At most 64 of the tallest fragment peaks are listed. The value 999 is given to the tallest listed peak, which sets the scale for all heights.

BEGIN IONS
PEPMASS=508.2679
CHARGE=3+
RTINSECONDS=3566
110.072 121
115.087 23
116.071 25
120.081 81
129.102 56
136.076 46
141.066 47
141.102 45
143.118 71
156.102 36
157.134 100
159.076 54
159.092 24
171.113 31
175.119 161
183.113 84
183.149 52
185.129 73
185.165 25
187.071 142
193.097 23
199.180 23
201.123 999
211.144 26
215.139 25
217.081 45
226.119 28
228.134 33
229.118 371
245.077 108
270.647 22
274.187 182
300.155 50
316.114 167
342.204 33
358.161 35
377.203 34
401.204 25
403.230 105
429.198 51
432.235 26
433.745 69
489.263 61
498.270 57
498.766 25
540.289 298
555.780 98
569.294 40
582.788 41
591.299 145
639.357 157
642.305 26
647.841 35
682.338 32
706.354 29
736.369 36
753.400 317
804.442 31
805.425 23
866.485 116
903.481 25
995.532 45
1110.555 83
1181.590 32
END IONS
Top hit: DLIADELNVHEVR (confidence 0.99)
Chemical formula: C65H107N19O23; Monoisotopic mass: 1521.7787 Da; Intensity explained: 81%; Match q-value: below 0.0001; Protein: Isoleucine--tRNA ligase (ileS, Q1CZ22); Location: 1047-1059; Residues the ladder does not order: D1-L2
Peak assignments:
immonium H	110.07
int(IA-CO)	157.13
int(AD-CO)	159.08
y1+	175.12
int(IA)	185.13
int(AD)	187.07
a2+	201.12
int(DE-CO)	217.08
int(LN)	228.13
b2+	229.12
int(DE)	245.08
y4++	270.65
y2+	274.19
int(IAD)	300.16
int(ADE)	316.11
b3+	342.20
int(DEL)	358.16
y6++	377.20
y3+	403.23
int(IADE)	429.20
y7++	433.75
y8-H2O++	489.26
y8++	498.27
y4+	540.29
y9++	555.78
y10-NH3++	582.79
y10++	591.30
y5+	639.36
y11++	647.84
y6-NH3+	736.37
y6+	753.40
y7+	866.49
y8+	995.53
y9+	1110.56
y10+	1181.59

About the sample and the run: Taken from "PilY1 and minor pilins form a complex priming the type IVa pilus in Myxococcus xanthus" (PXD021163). Species sampled: Myxococcus xanthus DK 1622. Cells lysed in 2% SLS at 95 °C, reduced (TCEP), alkylated (iodoacetamide), acetone precipitated, trypsin digested, C18 desalted; nanoLC C18 120 min gradient on Q Exactive Plus, data-dependent MS/MS, label-free quantification (iBAQ). Experimental condition: strain: DK1622 derivative. For digestion, trypsin was used.